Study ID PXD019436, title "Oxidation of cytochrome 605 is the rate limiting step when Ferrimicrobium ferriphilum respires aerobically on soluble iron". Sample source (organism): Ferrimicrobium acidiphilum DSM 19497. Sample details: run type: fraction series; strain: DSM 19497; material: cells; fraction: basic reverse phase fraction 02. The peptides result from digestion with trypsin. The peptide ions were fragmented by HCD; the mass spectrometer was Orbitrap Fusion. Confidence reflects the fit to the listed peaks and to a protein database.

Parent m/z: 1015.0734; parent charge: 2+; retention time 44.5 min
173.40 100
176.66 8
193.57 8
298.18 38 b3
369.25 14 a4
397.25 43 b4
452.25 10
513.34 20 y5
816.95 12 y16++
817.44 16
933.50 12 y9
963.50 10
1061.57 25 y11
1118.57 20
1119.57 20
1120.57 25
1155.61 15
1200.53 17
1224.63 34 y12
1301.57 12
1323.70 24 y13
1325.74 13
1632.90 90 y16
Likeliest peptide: TPVVPLVVYGAEGYAPVVAK - 90%
PTMs: none
Theoretical neutral mass: 2028.1296 Da
Precursor error: +1.3 ppm
Matched intensity: 53%
Bond coverage: 7 of 19
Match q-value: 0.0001
Source protein: Putative 2-aminoethylphosphonate-binding periplasmic protein (phnS, A0A0D8FUI5)